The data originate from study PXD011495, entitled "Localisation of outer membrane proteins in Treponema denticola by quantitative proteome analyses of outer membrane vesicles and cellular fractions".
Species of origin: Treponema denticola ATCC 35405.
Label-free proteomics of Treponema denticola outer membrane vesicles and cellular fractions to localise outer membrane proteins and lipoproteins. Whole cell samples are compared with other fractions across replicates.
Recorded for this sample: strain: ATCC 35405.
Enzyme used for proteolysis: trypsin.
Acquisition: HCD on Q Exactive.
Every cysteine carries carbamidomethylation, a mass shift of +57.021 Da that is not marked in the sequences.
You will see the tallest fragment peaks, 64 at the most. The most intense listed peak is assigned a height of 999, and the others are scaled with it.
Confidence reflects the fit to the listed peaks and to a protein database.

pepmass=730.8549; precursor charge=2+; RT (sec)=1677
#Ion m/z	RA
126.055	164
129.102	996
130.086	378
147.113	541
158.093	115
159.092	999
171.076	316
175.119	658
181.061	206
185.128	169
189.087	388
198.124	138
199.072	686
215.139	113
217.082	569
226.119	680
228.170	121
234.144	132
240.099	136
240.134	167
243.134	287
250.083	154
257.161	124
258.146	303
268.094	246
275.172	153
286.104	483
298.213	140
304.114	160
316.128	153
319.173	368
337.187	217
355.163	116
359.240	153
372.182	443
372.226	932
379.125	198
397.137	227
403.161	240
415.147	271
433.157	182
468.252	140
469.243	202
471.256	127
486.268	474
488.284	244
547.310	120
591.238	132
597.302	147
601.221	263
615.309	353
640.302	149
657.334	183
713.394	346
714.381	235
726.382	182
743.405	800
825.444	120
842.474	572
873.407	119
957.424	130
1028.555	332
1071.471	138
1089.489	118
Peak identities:
147.113,y1
275.172,y2
372.226,y3
486.268,y4
615.309,y5
743.405,y6
842.474,y7
1028.555,y8
217.082,b2
304.114,b3
433.157,b4
1089.489,b9
129.102,y1-H2O
130.086,y1-NH3
257.161,y2-H2O
258.146,y2-NH3
469.243,y4-NH3
597.302,y5-H2O
726.382,y6-NH3
825.444,y7-NH3
657.334,y11-H2O^2+
199.072,b2-H2O
286.104,b3-H2O
415.147,b4-H2O
601.221,b5-H2O
957.424,b8-H2O
1071.471,b9-H2O
189.087,a2
198.124,internal PQ-CO
226.119,internal PQ
228.170,internal VK
316.128,internal EW
403.161,internal SEW
471.256,internal VKEN
159.092,W immonium
Candidate sequences:
1. ESSEWVKENPQK (confidence 0.99)
Molecular formula: C63H97N17O23
Precursor error: +0.6 ppm
Intensity explained: 67%
Bond coverage: 10 of 11
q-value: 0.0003
Source protein: SsuA/THI5-like domain-containing protein (TDE_0212, Q73R79)
Protein's organism: Treponema denticola
Residues the ladder does not order: E1-S2